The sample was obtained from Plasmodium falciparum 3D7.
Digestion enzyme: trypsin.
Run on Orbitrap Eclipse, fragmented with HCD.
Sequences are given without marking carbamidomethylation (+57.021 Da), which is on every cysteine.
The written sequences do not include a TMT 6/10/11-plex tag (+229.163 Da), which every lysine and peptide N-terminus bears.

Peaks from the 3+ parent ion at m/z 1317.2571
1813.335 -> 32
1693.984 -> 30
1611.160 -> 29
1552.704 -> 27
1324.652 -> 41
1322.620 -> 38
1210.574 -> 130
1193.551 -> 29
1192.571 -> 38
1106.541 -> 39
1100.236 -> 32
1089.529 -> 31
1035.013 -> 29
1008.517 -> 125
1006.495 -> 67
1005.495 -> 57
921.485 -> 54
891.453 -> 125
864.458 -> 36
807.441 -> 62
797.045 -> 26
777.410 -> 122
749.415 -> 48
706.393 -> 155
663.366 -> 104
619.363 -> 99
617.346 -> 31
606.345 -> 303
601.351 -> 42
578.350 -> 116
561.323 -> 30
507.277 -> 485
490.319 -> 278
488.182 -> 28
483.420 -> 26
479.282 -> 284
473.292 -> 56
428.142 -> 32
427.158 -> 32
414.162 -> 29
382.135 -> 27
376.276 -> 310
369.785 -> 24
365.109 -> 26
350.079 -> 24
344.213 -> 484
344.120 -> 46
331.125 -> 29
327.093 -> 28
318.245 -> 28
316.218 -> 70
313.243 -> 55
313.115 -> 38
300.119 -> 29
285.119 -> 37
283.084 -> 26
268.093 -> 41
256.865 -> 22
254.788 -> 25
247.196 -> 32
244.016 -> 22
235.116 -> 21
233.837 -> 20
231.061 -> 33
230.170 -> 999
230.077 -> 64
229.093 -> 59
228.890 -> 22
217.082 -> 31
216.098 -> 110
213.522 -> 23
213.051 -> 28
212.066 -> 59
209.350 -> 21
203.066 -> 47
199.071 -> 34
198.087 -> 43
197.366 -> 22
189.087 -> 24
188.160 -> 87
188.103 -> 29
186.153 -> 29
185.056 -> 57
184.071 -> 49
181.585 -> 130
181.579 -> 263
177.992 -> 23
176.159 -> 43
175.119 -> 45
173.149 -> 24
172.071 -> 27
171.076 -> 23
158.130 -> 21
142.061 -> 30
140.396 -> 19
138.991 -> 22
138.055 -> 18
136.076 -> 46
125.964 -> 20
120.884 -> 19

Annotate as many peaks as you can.
  376.276 y1 +K
  490.319 y2 +N
  619.363 y3 +E
  706.393 y4 +S
  807.441 y5 +T
  921.485 y6 +N
  1008.517 y7 +S
  1210.574 y9 +SD
  344.213 b1 +N
  507.277 b2 +Y
  606.345 b3 +V
  663.366 b4 +G
  777.410 b5 +N
  891.453 b6 +N
  1005.495 b7 +N
  1106.541 b8 +T
  1322.620 b10 +TD
  473.292 y2-NH3
  601.351 y3-H2O
  1192.571 y9-H2O
  1193.551 y9-NH3
  316.218 a1
  479.282 a2
  578.350 a3
  749.415 a5
  171.076 internal-TS-H2O
  172.071 internal-GN
  185.056 internal-SD-H2O
  188.103 internal-NT-CO
  189.087 internal-TS
  198.087 internal-NT-H2O
  199.071 internal-TD-H2O
  203.066 internal-SD
  216.098 internal-NT
  217.082 internal-TD
  229.093 internal-NN
  230.077 internal-DN
  313.115 internal-DTN-H2O
  331.125 internal-DTN
  344.120 internal-DNN
  136.076 Imm-Y
  230.170 tag ion
  1006.495 b7 13C

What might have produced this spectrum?
1. NYVGNNNTTDTNTSDNNTNDNNISDSNTSENK 0.99

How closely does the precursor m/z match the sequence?
Using the theoretical m/z of 1317.2567, one obtains an error of +0.3 ppm.

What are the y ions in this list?
y1, y2, y3, y4, y5, y6, y7 and y9.

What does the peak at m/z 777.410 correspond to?
m/z 777.410 is identified as b5, representing the first 5 residues (NYVGN), charge 1+.

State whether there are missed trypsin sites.
Missed cleavages: none.